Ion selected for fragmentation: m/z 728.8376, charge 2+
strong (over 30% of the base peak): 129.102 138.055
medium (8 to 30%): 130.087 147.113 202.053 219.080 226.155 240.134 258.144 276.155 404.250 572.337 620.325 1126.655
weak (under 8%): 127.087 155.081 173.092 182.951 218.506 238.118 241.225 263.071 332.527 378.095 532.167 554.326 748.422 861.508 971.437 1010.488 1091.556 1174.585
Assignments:
| m/z | ion |
|---|---|
| 129.102 | y(1)-H2O |
| 130.087 | y(1)-NH3 |
| 147.113 | y(1) |
| 155.081 | b(2)-CH4SO |
| 219.080 | b(2) |
| 258.144 | y(2)-H2O |
| 276.155 | y(2) |
| 378.095 | int(M(+15.99)DD) |
| 404.250 | y(3) |
| 532.167 | b(5)-CH4SO |
| 620.325 | y(5) |
| 748.422 | y(6) |
| 861.508 | y(7) |
| 1091.556 | y(9) |
Best candidate: AM(+15.99)M(+15.99)DDLKSEKEK 99%
Mods: oxidation on M2 and oxidation on M3
Elemental formula: C58H101N15O24S2
Explained intensity: 58%
Backbone bonds with an ion: 8 of 11

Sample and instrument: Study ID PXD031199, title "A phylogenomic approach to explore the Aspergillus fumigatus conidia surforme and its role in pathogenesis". Sample details: material: conidial surface peptides (trypsin shaving); medium: potato dextrose agar. The enzyme used for digestion was trypsin. The measurements were made on Q Exactive HF.